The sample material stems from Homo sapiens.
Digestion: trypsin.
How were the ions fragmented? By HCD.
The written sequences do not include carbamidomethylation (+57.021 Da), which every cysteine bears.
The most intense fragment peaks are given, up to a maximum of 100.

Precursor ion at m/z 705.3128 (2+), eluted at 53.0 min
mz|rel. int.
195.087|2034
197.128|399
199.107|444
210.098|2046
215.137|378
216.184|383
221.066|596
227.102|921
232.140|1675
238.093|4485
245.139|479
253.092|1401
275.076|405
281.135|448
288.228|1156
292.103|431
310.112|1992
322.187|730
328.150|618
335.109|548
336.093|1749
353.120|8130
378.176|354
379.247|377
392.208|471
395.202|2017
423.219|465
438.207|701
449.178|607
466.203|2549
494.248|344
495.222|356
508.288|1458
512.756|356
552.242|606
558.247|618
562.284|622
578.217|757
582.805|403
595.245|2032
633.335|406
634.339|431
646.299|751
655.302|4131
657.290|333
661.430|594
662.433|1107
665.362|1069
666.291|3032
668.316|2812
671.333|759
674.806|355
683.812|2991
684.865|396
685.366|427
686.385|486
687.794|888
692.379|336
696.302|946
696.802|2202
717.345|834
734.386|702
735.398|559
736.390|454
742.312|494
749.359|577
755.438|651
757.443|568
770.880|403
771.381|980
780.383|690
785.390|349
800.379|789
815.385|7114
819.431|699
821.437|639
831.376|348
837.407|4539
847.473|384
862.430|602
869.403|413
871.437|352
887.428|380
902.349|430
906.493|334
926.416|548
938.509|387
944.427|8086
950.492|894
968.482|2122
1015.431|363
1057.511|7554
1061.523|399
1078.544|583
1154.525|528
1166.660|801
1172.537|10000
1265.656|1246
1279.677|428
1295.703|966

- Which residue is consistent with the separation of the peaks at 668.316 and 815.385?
  Between the peaks lies a gap of 147.069, matching phenylalanine (F), for which the residue mass is 147.068.

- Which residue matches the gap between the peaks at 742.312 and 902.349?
  Observed 160.037, residue mass 160.031, matched to cysteine (C) with carbamidomethylation.

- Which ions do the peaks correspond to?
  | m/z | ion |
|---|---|
| 232.140 | y2 |
| 395.202 | y3 |
| 508.288 | y4 |
| 668.316 | y5 |
| 815.385 | y6 |
| 944.427 | y7 |
| 1057.511 | y8 |
| 1172.537 | y9 |
| 655.302 | y10++ |
| 238.093 | b2 |
| 353.120 | b3 |
| 466.203 | b4 |
| 595.245 | b5 |
| 742.312 | b6 |
| 902.349 | b7 |
| 1015.431 | b8 |
| 378.176 | y3-NH3 |
| 926.416 | y7-H2O |
| 1154.525 | y9-H2O |
| 646.299 | y10-H2O++ |
| 335.109 | b3-H2O |
| 210.098 | a2 |
| 438.207 | a4 |
| 696.802 | parent-NH3++ |
| 253.092 | int HD |
| 495.222 | int HDLE |

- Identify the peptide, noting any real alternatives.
  1. (carb)-GHDLEFCLYGR: high

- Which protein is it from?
  Sortilin (SORT1, Q99523), residues 696 to 706.

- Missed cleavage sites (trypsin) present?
  It has none.

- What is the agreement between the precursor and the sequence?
  The error is -5.9 ppm, given a calculated m/z of 705.3170.